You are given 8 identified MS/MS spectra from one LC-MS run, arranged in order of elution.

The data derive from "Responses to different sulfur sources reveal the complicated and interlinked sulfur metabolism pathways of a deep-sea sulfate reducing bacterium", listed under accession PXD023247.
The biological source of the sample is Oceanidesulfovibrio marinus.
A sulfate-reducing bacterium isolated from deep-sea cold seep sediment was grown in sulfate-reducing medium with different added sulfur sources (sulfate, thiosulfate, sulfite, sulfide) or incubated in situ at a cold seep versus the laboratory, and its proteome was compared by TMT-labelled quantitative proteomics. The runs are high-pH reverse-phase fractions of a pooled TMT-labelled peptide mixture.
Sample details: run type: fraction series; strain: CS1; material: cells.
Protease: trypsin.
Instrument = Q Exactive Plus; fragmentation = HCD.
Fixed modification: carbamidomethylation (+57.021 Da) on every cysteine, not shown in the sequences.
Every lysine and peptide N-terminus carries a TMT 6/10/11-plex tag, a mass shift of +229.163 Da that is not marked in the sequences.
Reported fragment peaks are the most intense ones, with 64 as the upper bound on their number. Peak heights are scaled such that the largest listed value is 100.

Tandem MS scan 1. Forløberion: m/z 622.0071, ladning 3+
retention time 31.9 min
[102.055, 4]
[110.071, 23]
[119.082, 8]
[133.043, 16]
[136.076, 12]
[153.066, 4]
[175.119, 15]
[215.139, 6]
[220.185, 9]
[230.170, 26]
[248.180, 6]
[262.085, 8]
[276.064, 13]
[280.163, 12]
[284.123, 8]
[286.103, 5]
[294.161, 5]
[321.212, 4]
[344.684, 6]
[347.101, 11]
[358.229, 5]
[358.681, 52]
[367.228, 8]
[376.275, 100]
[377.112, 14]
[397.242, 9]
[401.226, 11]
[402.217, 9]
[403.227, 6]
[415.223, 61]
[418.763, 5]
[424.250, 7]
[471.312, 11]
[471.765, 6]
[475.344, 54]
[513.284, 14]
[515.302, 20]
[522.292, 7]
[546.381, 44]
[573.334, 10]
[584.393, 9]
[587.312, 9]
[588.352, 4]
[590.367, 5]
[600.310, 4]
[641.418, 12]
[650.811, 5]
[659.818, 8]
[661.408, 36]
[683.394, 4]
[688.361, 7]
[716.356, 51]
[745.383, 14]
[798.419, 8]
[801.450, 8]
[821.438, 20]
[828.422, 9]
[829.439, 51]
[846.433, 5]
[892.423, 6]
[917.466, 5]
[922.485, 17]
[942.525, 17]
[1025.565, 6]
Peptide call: HGYELLTCDAVK (prob. 0.99)
Calculated monoisotopic mass: 1862.9966 Da
Assigned peaks:
376.275 → y1 +K
475.344 → y2 +V
546.381 → y3 +A
661.408 → y4 +D
821.438 → y5 +C
922.485 → y6 +T
367.228 → b1 +H
424.250 → b2 +G
587.312 → b3 +Y
294.161 → b3(2+)
716.356 → b4 +E
358.681 → b4(2+)
829.439 → b5 +L
415.223 → b5(2+)
942.525 → b6 +L
471.765 → b6(2+)
522.292 → b7(2+) +T
659.818 → b9(2+) +CD
402.217 → y5-H2O(2+)
1025.565 → b7-H2O
513.284 → b7-H2O(2+)
650.811 → b9-H2O(2+)
215.139 → int LT
262.085 → int TC
276.064 → int CD
347.101 → int CDA
377.112 → int TCD
102.055 → E immonium
110.071 → H immonium
133.043 → C(cam) immonium
136.076 → Y immonium
230.170 → cleaved tag
Further peaks fit a co-eluting peptide: QLLGCTAM(+15.99)GDAVVER [z=3] - y1 175.119, y3 403.227, b2 471.312, y5 573.334, b3 584.393, b4 641.418, y6 688.361, y7 745.383, b5 801.450, y8 892.423

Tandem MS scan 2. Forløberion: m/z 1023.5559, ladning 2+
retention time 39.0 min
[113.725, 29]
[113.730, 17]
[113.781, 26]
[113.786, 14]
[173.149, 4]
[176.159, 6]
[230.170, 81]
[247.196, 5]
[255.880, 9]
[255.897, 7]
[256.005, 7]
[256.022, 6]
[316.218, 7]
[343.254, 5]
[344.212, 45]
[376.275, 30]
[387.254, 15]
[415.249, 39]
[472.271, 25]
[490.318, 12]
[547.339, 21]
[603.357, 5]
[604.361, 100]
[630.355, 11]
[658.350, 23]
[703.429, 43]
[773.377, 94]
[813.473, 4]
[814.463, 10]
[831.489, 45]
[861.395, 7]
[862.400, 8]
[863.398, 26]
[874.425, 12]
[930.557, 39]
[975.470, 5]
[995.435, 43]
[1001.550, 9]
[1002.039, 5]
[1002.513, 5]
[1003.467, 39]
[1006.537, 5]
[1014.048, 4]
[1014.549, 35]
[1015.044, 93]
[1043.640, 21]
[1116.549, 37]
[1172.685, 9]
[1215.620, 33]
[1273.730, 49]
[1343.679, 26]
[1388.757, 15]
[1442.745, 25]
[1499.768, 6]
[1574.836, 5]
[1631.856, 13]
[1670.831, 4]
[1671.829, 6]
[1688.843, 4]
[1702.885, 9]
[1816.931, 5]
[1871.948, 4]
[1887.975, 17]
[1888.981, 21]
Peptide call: NAGWDTEIVQVGGNK (prob. 0.99)
Calculated monoisotopic mass: 2045.0947 Da
Protein match: Flavodoxin family protein (DQK91_06290, A0A6P1ZI48)
Organism: Oceanidesulfovibrio marinus
Assigned peaks:
376.275 → y1 +K
490.318 → y2 +N
547.339 → y3 +G
604.361 → y4 +G
703.429 → y5 +V
831.489 → y6 +Q
930.557 → y7 +V
1043.640 → y8 +I
1172.685 → y9 +E
1273.730 → y10 +T
1388.757 → y11 +D
1574.836 → y12 +W
1631.856 → y13 +G
1702.885 → y14 +A
344.212 → b1 +N
415.249 → b2 +A
472.271 → b3 +G
658.350 → b4 +W
773.377 → b5 +D
874.425 → b6 +T
1003.467 → b7 +E
1116.549 → b8 +I
1215.620 → b9 +V
1343.679 → b10 +Q
1442.745 → b11 +V
1499.768 → b12 +G
1670.831 → b14 +GN
814.463 → y6-NH3
316.218 → a1
387.254 → a2
630.355 → a4
975.470 → a7
1014.549 → p-H2O(2+)
1015.044 → p-NH3(2+)
230.170 → cleaved tag
1671.829 → b14+i

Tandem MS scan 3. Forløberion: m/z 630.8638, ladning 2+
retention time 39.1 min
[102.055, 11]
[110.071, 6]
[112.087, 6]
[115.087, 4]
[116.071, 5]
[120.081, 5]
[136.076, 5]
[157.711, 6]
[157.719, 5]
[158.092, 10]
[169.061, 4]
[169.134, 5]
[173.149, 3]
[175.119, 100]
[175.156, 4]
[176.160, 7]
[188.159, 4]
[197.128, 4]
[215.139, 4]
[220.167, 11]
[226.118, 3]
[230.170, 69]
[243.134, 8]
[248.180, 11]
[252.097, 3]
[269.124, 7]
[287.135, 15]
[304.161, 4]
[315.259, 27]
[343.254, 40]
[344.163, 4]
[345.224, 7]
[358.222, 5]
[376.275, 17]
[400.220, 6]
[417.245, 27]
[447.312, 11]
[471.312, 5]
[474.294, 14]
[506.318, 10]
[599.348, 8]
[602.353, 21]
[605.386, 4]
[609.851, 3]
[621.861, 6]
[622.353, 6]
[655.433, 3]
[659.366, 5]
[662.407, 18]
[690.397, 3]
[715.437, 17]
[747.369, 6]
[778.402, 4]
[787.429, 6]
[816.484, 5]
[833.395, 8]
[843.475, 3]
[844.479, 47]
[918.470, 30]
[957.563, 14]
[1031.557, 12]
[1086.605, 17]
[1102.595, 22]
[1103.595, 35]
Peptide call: IMQLEIER (prob. 0.99)
Calculated monoisotopic mass: 1259.7110 Da
Protein match: Chaperone protein ClpB (clpB, A0ABX6NDD3)
Organism: Oceanidesulfovibrio marinus
Assigned peaks:
175.119 → y1 +R
304.161 → y2 +E
417.245 → y3 +I
659.366 → y5 +LE
787.429 → y6 +Q
918.470 → y7 +M
343.254 → b1 +I
474.294 → b2 +M
602.353 → b3 +Q
715.437 → b4 +L
844.479 → b5 +E
957.563 → b6 +I
1086.605 → b7 +E
158.092 → y1-NH3
287.135 → y2-NH3
400.220 → y3-NH3
315.259 → a1
816.484 → a5
621.861 → p-H2O(2+)
622.353 → p-NH3(2+)
215.139 → int LE-CO
243.134 → int LE
102.055 → E immonium
112.087 → R-NH3 immonium
230.170 → cleaved tag

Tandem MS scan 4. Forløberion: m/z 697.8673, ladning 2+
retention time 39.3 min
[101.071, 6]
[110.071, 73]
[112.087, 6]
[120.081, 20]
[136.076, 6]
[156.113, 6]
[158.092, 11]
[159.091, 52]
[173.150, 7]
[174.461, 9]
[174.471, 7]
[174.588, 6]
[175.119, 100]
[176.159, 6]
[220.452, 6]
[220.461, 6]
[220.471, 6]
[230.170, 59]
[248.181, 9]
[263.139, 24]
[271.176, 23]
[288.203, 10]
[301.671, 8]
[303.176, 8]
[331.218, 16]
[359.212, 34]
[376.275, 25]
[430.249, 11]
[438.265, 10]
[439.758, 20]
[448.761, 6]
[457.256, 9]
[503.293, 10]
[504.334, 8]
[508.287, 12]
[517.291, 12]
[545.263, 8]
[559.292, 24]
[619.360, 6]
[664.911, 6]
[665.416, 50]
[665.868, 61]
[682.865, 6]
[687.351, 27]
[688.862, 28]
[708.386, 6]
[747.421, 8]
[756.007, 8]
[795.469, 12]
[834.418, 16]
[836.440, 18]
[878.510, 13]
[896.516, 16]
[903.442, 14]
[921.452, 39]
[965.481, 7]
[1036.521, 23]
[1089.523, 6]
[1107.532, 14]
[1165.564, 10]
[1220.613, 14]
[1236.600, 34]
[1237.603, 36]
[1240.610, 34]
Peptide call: EAEQFSWLR (prob. 0.99)
Calculated monoisotopic mass: 1393.7193 Da
Protein match: Bifunctional (P)ppGpp synthetase/guanosine-3',5'-bis(Diphosphate) 3'-pyrophosphohydrolase (DQK91_13340, A0A6P1ZEZ1)
Organism: Oceanidesulfovibrio marinus
Assigned peaks:
175.119 → y1 +R
288.203 → y2 +L
708.386 → y5 +FSW
836.440 → y6 +Q
965.481 → y7 +E
1036.521 → y8 +A
359.212 → b1 +E
430.249 → b2 +A
559.292 → b3 +E
687.351 → b4 +Q
834.418 → b5 +F
921.452 → b6 +S
1107.532 → b7 +W
1220.613 → b8 +L
158.092 → y1-NH3
271.176 → y2-NH3
457.256 → y3-NH3
903.442 → b6-H2O
1089.523 → b7-H2O
331.218 → a1
688.862 → p-H2O(2+)
101.071 → Q immonium
112.087 → R-NH3 immonium
120.081 → F immonium
159.091 → W immonium
230.170 → cleaved tag

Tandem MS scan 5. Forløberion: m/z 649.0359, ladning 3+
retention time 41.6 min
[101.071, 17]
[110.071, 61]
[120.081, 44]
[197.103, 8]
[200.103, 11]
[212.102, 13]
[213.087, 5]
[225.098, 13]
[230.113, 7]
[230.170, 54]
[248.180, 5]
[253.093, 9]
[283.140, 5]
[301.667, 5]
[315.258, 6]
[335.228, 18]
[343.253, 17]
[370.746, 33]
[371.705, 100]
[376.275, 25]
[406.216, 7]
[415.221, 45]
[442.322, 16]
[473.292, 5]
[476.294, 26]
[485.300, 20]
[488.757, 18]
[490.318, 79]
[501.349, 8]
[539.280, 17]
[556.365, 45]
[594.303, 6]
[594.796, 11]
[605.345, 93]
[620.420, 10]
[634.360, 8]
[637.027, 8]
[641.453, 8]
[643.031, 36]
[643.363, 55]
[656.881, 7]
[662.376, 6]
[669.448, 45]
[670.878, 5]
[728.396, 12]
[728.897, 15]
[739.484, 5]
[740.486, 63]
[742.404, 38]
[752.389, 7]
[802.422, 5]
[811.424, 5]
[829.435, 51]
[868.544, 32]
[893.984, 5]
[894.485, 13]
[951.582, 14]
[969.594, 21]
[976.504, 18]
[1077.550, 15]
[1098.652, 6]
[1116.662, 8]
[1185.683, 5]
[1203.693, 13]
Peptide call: LVNLAQTFSHDNK (prob. 0.99)
Calculated monoisotopic mass: 1944.0835 Da
Assigned peaks:
376.275 → y1 +K
490.318 → y2 +N
605.345 → y3 +D
742.404 → y4 +H
371.705 → y4(2+)
829.435 → y5 +S
415.221 → y5(2+)
976.504 → y6 +F
488.757 → y6(2+)
1077.550 → y7 +T
539.280 → y7(2+)
752.389 → y11(2+)
343.253 → b1 +L
442.322 → b2 +V
556.365 → b3 +N
669.448 → b4 +L
740.486 → b5 +A
868.544 → b6 +Q
969.594 → b7 +T
1116.662 → b8 +F
1203.693 → b9 +S
670.878 → b10(2+) +H
728.396 → b11(2+) +D
473.292 → y2-NH3
811.424 → y5-H2O
406.216 → y5-H2O(2+)
594.303 → y8-H2O(2+)
594.796 → y8-NH3(2+)
951.582 → b7-H2O
1098.652 → b8-H2O
1185.683 → b9-H2O
315.258 → a1
641.453 → a4
643.031 → p-H2O(3+)
643.363 → p-NH3(3+)
197.103 → int SH-CO
200.103 → int AQ
212.102 → int QT-H2O
225.098 → int SH
230.113 → int QT
253.093 → int HD
101.071 → Q immonium
110.071 → H immonium
120.081 → F immonium
230.170 → cleaved tag
728.897 → b11(2+)+i

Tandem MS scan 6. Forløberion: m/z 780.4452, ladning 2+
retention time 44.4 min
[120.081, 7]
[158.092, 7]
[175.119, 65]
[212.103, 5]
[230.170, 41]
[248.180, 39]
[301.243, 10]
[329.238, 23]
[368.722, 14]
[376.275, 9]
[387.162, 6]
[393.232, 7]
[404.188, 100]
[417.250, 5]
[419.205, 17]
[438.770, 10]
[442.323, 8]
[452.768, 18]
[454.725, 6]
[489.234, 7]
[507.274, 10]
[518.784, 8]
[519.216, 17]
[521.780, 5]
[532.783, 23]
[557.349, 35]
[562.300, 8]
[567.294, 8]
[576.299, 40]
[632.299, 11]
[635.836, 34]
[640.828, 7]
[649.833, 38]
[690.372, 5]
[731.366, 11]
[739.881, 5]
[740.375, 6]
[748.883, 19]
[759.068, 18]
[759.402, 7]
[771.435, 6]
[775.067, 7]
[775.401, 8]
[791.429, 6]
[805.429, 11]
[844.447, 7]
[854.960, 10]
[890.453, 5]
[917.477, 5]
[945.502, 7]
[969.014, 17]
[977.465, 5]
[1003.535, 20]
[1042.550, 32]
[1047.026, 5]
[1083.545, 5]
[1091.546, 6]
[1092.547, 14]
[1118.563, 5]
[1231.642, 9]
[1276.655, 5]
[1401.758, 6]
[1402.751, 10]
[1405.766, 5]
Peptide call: VLDIGCGLGATVR (prob. 0.90)
Calculated monoisotopic mass: 1558.8704 Da
Assigned peaks:
175.119 → y1 +R
890.453 → y9
1003.535 → y10 +I
1118.563 → y11 +D
1231.642 → y12 +L
329.238 → b1 +V
442.323 → b2 +L
557.349 → b3 +D
158.092 → y1-NH3
301.243 → a1
771.435 → p-H2O(2+)
230.170 → cleaved tag

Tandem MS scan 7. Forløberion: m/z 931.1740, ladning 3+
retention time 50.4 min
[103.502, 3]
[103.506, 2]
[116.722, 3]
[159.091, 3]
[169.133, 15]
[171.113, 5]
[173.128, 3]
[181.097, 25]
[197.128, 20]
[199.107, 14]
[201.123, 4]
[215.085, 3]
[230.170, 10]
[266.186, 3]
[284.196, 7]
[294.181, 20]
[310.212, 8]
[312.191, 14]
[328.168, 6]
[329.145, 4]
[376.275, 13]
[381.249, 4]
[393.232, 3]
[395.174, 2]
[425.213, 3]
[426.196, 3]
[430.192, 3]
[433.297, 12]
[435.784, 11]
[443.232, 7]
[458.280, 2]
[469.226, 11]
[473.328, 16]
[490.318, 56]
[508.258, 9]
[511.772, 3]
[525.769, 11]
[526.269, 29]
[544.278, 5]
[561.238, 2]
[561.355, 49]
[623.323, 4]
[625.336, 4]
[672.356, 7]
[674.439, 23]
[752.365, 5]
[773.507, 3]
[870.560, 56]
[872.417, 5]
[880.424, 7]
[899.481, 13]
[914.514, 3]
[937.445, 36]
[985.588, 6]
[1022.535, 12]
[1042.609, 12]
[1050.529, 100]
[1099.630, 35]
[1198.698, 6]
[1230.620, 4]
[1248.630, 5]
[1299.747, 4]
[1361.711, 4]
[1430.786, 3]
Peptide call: YTEEQGIPTIMTVGGDPVIAGGK (prob. 0.99)
Calculated monoisotopic mass: 2790.4879 Da
Assigned peaks:
376.275 → y1 +K
433.297 → y2 +G
490.318 → y3 +G
561.355 → y4 +A
674.439 → y5 +I
773.507 → y6 +V
870.560 → y7 +P
435.784 → y7(2+)
985.588 → y8 +D
1042.609 → y9 +G
1099.630 → y10 +G
1198.698 → y11 +V
1299.747 → y12 +T
1430.786 → y13 +M
393.232 → b1 +Y
623.323 → b3 +TE
752.365 → b4 +E
880.424 → b5 +Q
937.445 → b6 +G
1050.529 → b7 +I
1248.630 → b9 +PT
1361.711 → b10 +I
1230.620 → b9-H2O
1022.535 → a7
169.133 → int PV-CO
171.113 → int GI
173.128 → int TV-CO
181.097 → int PT-H2O
197.128 → int PV
199.107 → int PT
201.123 → int TV
284.196 → int VIA
294.181 → int IPT-H2O
310.212 → int PVI
312.191 → int IPT
329.145 → int VGGD
381.249 → int PVIA
443.232 → int PTIM
544.278 → int PTIMT
230.170 → cleaved tag

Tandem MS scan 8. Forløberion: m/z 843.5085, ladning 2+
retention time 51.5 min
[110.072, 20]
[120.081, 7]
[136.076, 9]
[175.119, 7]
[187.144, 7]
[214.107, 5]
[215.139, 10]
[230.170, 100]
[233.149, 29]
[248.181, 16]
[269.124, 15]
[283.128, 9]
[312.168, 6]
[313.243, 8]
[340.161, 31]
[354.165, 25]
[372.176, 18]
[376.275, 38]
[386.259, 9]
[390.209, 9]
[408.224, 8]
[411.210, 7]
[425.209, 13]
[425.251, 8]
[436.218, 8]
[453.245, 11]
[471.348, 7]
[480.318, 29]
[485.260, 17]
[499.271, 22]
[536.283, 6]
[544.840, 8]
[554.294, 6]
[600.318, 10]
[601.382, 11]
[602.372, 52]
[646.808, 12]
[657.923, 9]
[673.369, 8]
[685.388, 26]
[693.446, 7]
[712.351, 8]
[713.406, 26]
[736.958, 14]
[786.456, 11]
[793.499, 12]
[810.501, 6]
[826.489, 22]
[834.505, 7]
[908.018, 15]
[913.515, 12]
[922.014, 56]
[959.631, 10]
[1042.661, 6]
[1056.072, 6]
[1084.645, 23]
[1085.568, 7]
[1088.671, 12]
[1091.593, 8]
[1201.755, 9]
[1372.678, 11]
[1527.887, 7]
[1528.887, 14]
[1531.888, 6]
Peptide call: AEPAKEEPK (prob. 0.85)
Calculated monoisotopic mass: 1684.9968 Da
Assigned peaks:
376.275 → y1 +K
602.372 → y3 +EP
1088.671 → y5 +KE
544.840 → y5(2+)
1084.645 → b6
713.406 → y4-H2O
834.505 → p-H2O(2+)
230.170 → cleaved tag